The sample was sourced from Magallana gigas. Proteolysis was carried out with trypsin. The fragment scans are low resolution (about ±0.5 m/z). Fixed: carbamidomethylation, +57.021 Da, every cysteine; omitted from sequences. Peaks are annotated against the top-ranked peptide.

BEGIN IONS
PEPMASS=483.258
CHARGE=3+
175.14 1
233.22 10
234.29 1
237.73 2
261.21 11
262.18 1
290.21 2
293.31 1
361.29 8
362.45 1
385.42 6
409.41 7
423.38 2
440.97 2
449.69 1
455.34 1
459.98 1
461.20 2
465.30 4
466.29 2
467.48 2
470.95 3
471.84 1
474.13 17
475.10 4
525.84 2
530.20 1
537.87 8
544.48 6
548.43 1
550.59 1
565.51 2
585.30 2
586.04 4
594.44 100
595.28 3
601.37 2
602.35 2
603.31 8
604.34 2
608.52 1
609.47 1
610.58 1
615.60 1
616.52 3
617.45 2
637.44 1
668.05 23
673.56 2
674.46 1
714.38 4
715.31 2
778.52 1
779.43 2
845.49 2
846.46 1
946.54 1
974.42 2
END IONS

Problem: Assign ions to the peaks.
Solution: y3 +ADR = 361.29; y5 +EL = 603.31; y9 2+ = 537.87; y10 2+ +I = 594.44; y11 2+ +F = 668.05; b2 +IF = 261.21; b5 +IKD = 617.45; b6 +P = 714.38; b7 +M = 845.49; b7 2+ = 423.38; b8 +E = 974.42; b9 2+ +L = 544.48; a2 = 233.22; y8 2+ or y4 = 474.13; y3 isotope = 362.45; y5 isotope = 604.34; b6 isotope = 715.31; b7 isotope = 846.46

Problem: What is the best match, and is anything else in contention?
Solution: IFIKDPMELADR - secure

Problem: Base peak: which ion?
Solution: For m/z 594.44, the assignment is y10 2+: the last 10 residues (IKDPMELADR), charge 2+.

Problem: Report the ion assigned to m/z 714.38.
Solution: m/z 714.38 is b6: the first 6 residues (IFIKDP), charge 1+.

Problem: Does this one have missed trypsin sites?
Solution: The number of missed sites is 1: after K4.